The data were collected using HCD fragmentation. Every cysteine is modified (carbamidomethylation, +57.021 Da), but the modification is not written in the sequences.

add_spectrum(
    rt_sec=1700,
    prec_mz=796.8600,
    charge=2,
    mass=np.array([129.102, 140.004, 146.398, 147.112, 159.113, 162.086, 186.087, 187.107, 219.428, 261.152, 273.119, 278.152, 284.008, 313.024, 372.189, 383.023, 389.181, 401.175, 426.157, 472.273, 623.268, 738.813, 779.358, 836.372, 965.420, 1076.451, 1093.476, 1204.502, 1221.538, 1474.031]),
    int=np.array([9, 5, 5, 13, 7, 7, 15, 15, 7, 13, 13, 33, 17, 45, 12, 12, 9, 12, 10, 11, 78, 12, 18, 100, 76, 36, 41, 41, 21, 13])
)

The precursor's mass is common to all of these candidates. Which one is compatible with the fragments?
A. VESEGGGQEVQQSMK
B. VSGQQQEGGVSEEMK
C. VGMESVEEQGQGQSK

B

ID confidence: 99%
Assigned peaks: 836.37 = y8 | 623.27 = y5 | 965.42 = y9 | 1093.48 = y10 | 1204.50 = y11-NH3 | 1076.45 = y10-NH3 | 278.15 = y2 | 1221.54 = y11 | 779.36 = y7 | 187.11 = b2 | 186.09 = internal GQ | 273.12 = internal SGQ | 147.11 = y1 | 372.19 = b4 | 401.18 = internal SGQQ | 738.81 = y14-NH3^2 | 389.18 = y3-H2O | 129.10 = y1-H2O | 159.11 = a2